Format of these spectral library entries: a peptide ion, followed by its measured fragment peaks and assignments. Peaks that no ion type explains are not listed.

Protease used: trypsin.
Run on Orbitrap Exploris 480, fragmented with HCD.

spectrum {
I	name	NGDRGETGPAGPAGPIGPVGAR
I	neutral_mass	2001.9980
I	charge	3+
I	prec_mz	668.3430
#m/e	Height	ion
127.0869	18.2	int GP-CO
141.1026	15.0	int PA-CO
155.0819	28.9	int GP
169.0976	15.9	int PA
175.1194	5.3	y(1)
183.1496	17.5	int PI-CO
211.1445	5.1	int PI
226.1191	26.9	int GPA
250.1537	3.2	y(5)^2
268.1661	5.2	int GPI
283.1407	9.5	int GPAG
303.1782	7.3	y(3)
325.1877	3.2	int GPIG
383.7328	24.1	y(8)^2
412.2437	10.2	y(9)^2
442.6974	11.2	b(9)^2
469.2109	4.9	b(10)-H2O^2
478.2160	9.4	b(10)^2
493.2780	3.7	int PAGPIG
496.2888	30.9	y(11)^2
497.7215	6.6	b(11)-H2O^2
498.2169	3.2	b(11)-NH3^2
499.2998	26.5	y(5)
506.7270	18.1	b(11)^2
524.7996	14.5	y(12)^2
539.2950	3.2	y(6)-NH3
546.2479	3.1	b(12)-H2O^2
555.2534	11.3	b(12)^2
556.3217	69.0	y(6)
581.7668	4.7	b(13)-H2O^2
590.7720	5.4	b(13)^2
608.8448	3.6	y(14)^2
619.2830	4.4	b(14)^2
629.2654	7.1	b(6)
712.3024	3.2	b(7)-H2O
730.3131	5.2	b(7)
766.4590	100.0	y(8)
769.3242	5.8	b(8)-H2O
787.3348	39.5	b(8)
823.4807	80.8	y(9)
894.5177	31.2	y(10)
927.4302	18.9	a(10)
955.4251	39.3	b(10)
984.4519	12.3	a(11)
991.5709	36.4	y(11)
994.4367	3.7	b(11)-H2O
995.4243	4.1	b(11)-NH3
1012.4469	89.7	b(11)
1048.5928	18.4	y(12)
1119.6301	7.7	y(13)
1152.5426	7.0	a(13)
1180.5370	12.0	b(13)
1209.5645	3.6	a(14)
1237.5588	23.1	b(14)
}
Chance of being right: 99%

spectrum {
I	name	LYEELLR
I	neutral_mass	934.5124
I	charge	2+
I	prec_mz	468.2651
#m/e	Height	ion
102.0553	1.3	Imm-E
136.0763	68.1	Imm-Y
158.0929	1.5	y(1)-NH3
175.1196	14.2	y(1)
249.1606	55.9	a(2)
259.0932	2.5	int EE
265.1191	3.6	int YE-CO
271.1772	3.1	y(2)-NH3
277.1555	9.7	b(2)
288.2039	4.6	y(2)
293.1141	3.5	int YE
354.1669	1.5	int EEL-H2O
372.1779	2.5	int EEL
384.2618	1.6	y(3)-NH3
401.2884	9.8	y(3)
411.7225	1.2	y(6)^2
422.1573	1.7	int YEE
512.3208	1.7	y(4)-H2O
530.3315	24.2	y(4)
535.2418	1.2	b(4)
641.3642	8.5	y(5)-H2O
659.3751	100.0	y(5)
822.4386	52.5	y(6)
}
Chance of being right: 99%

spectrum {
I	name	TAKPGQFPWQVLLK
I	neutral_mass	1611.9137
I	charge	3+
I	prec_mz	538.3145
#m/e	Height	ion
101.0713	9.2	Imm-Q
120.0813	100.0	Imm-F
129.1027	35.0	y(1)-H2O
130.0868	8.5	y(1)-NH3
145.0977	21.1	a(2)
147.1133	16.7	y(1)
155.0821	5.8	b(2)-H2O
159.0924	4.0	Imm-W
173.0927	17.2	b(2)
200.1401	4.3	int AK
228.1349	3.6	b(5)^2
256.1452	7.6	int PW-CO
260.1978	8.9	y(2)
283.1410	20.1	int PGQ
283.6512	14.3	b(6)-NH3^2
284.1406	9.6	int PW
292.1646	5.6	b(6)^2
315.1462	4.3	int WQ
341.2196	3.7	int QVL
373.2821	7.5	y(3)
411.2366	9.0	int KPGQ
412.1995	19.1	int PWQ
430.2101	11.2	int PGQF
442.2751	41.0	y(7)^2
472.3515	8.5	y(4)
511.2683	18.4	int PWQV
565.3112	6.3	b(6)-H2O
566.2933	3.9	b(6)-NH3
583.3221	38.0	b(6)
583.3820	4.7	y(5)-NH3
600.4104	15.9	y(5)
624.3528	13.0	int PWQVL
656.8763	4.3	y(11)^2
720.9244	5.7	y(12)^2
730.3911	15.4	b(7)
737.4373	6.8	int PWQVLL
786.4904	27.9	y(6)
883.5434	54.2	y(7)
1030.6123	4.1	y(8)
}
Chance of being right: 99%